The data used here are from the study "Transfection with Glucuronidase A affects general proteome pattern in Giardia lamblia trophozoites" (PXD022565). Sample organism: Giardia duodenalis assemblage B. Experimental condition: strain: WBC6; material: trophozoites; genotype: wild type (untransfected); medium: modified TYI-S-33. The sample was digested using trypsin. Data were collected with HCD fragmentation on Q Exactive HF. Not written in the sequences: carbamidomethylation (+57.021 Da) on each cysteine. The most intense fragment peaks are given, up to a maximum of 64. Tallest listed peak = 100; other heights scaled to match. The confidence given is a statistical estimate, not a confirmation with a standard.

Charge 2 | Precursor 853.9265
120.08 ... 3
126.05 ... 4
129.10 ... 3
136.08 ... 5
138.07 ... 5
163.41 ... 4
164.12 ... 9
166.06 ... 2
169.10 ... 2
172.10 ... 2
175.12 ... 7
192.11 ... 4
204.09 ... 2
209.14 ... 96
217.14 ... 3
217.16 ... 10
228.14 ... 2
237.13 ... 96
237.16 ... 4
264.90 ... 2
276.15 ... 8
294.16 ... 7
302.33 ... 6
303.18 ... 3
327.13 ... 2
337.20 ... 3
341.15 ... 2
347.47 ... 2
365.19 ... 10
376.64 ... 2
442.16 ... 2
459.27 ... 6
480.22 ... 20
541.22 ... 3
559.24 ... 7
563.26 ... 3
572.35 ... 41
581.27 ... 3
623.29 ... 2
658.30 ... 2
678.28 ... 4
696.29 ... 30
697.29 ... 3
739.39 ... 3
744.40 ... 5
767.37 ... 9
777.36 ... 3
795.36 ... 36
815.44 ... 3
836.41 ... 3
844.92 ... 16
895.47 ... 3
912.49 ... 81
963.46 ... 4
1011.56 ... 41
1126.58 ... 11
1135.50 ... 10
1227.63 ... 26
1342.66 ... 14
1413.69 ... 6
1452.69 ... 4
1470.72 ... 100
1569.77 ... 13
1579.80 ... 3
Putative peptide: HVGADTDVPAGDIGVGAR
Confidence: firm
Modifications: none
Calculated mass: 1705.8384 Da
Matched intensity: 85%
Bonds covered: 13 of 17
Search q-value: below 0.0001
Neutral mass: 1705.838 Da
Residues the ladder does not order: H1-V2, G11-D12, G14-V15, G16-A17
Peak assignments: y1 = 175.12; y3 = 303.18; y5 = 459.27; y6 = 572.35; y8 = 744.40; y9 = 815.44; y10 = 912.49; y11 = 1011.56; y12 = 1126.58; y13 = 1227.63; y14 = 1342.66; y15 = 1413.69; y16 = 1470.72; b2 = 237.13; b3 = 294.16; b4 = 365.19; b5 = 480.22; b6 = 581.27; b7 = 696.29; b8 = 795.36; b10 = 963.46; b12 = 1135.50; y10-NH3 = 895.47; b3-H2O = 276.15; b6-H2O = 563.26; b7-H2O = 678.28; b8-H2O = 777.36; a2 = 209.14; a4 = 337.20; a8 = 767.37; parent-H2O^2 = 844.92; internal-PA = 169.10; internal-VGA = 228.14